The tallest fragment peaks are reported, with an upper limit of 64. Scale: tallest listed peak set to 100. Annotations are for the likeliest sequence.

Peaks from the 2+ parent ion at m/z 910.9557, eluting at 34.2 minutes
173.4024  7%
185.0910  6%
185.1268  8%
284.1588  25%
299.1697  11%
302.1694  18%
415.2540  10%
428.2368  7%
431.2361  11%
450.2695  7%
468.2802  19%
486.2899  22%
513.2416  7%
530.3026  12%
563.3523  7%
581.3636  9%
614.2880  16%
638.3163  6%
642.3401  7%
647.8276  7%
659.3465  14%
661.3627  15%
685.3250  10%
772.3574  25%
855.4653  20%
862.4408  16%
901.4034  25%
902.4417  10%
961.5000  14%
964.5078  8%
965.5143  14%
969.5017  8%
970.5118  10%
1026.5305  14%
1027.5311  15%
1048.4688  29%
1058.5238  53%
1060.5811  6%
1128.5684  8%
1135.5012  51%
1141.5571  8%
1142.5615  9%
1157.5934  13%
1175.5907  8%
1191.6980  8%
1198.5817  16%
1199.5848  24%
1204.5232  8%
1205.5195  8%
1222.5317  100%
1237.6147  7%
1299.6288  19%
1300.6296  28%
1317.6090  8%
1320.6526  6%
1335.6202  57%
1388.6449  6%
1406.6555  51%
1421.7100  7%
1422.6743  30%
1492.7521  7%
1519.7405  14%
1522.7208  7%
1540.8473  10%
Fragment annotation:
  1222.5317 y12
  1335.6202 y13
  1135.5012 y11
  1406.6555 y14
  1048.4688 y10
  284.1588 b3-H2O
  772.3574 y8
  901.4034 y9
  486.2899 b5
  468.2802 b5-H2O
  302.1694 b3
  614.2880 y6
  1519.7405 y15
  415.2540 b4
  902.4417 parent-NH3++
  685.3250 y7
  581.3636 b6-H2O
  1317.6090 y13-H2O
  185.1268 IA internal
  1205.5195 y12-H2O iso1
  1204.5232 y12-H2O
  513.2416 y5
  185.0910 b2-H2O
  1388.6449 y14-H2O
Peptide call: TTVIALSSFESATTNHAA (confidence 0.99)
Modified residues: none
Molecular formula: C78H125N21O29
Precursor mass error: +0.9 ppm
Protein's organism: Ferrimicrobium acidiphilum
Precursor neutral mass: 1819.897 Da

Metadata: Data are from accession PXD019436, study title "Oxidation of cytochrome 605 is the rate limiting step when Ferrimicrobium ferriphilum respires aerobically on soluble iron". The material is from Ferrimicrobium acidiphilum DSM 19497. Conditions of this sample: run type: fraction series; strain: DSM 19497; material: cells; fraction: basic reverse phase fraction 10. The protease here was trypsin. The peptide ions were fragmented by HCD; the mass spectrometer was Orbitrap Fusion.